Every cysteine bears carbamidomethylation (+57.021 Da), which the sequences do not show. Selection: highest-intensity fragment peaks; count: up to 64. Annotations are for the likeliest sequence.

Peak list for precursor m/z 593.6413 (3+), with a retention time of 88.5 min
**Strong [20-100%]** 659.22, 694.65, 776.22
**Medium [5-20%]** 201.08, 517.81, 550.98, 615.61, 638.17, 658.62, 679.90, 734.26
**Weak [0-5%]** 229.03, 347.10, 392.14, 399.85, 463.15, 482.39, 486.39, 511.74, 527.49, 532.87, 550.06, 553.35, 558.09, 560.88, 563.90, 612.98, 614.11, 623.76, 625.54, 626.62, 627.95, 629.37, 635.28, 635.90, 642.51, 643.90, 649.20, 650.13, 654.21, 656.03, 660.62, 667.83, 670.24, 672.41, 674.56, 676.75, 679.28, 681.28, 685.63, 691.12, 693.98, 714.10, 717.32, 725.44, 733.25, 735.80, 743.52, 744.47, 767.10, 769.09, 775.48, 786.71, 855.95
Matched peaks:
ion	m/z
a2	201.08
b2	229.03
b3	392.14
y14^3	517.81
b5	550.06
y11^2	615.61
y12^2	659.22
y13^2	694.65
b7	734.26
b13^2	744.47
y14^2	776.22
Candidate sequences: {"DLYASSPVARKIWDSA": "90%"}
Modified residues: none
Chemical formula: C80H123N21O25
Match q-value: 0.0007
Taxon: Schizosaccharomyces pombe
Precursor neutral mass: 1777.902 Da

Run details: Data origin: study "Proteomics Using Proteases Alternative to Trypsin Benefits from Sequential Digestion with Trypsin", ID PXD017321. The sample was prepared from Schizosaccharomyces pombe OY26. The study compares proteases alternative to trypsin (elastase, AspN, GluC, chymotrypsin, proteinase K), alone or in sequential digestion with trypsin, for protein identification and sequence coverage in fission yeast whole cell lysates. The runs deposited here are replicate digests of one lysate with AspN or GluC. Sample conditions: strain: oy26; material: whole cell lysate; extract: in-gel digest with AspN. The digesting enzyme was Asp-N. The instrument in this experiment was LTQ Orbitrap Elite; ions were fragmented by CID. The fragment scans are low resolution (about ±0.5 m/z).